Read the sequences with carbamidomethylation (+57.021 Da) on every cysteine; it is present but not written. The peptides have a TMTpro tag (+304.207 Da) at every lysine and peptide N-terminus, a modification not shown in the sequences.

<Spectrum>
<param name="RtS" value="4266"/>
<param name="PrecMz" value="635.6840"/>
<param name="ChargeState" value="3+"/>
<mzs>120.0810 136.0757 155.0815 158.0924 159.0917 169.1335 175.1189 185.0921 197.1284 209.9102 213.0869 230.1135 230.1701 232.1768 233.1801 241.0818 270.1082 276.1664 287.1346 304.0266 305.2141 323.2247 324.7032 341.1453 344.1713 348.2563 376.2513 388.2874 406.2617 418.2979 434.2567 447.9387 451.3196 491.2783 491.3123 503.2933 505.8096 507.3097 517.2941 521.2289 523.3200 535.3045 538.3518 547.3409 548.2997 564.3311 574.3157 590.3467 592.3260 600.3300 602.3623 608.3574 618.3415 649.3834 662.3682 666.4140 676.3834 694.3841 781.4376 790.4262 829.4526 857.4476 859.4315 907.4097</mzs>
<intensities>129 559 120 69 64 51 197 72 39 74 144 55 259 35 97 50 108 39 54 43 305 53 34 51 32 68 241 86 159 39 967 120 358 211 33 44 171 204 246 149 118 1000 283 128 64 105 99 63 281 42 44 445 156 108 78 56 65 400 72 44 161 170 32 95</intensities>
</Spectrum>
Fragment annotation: 451.3196 [y(1)]; 538.3518 [y(2)]; 666.4140 [y(3)]; 781.4376 [y(4)]; 376.2513 [b(1)]; 523.3200 [b(2)]; 694.3841 [b(4)]; 857.4476 [b(5)]; 649.3834 [y(3)-NH3]; 324.7032 [y(3)-H2O^2+]; 348.2563 [a(1)]; 829.4526 [a(5)]; 270.1082 [int GPD]; 341.1453 [int PDQ]; 120.0810 [imm. F]; 136.0757 [imm. Y]; 305.2141 [intact tag]
Matches:
  AFNGYLGPDQSK: 99%
Modified residues: only the fixed ones
Molecular formula: C74[13C]14H135N17[15N]4O25
Calculated mass: 1904.0289 Da
Mass error: +0.7 ppm
Intensity explained: 32%
Backbone bonds with an ion: 8 of 11
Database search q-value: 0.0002
Species: Rattus norvegicus
Precursor neutral mass: 1904.030 Da
Stretches of unproven order: N3-G4, L6-P8

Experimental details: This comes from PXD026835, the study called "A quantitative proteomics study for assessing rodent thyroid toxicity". The sample comes from Rattus norvegicus. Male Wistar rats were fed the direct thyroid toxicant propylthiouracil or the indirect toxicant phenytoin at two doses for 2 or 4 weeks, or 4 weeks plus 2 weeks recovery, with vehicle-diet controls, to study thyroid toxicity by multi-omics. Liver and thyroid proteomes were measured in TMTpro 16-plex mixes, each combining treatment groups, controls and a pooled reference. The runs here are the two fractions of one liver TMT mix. Recorded for this sample: strain: Wistar (RjHan:WI), male; material: liver; fraction: 2. The digesting enzyme was trypsin. The peptide ions were fragmented by HCD; the mass spectrometer was Q Exactive HF.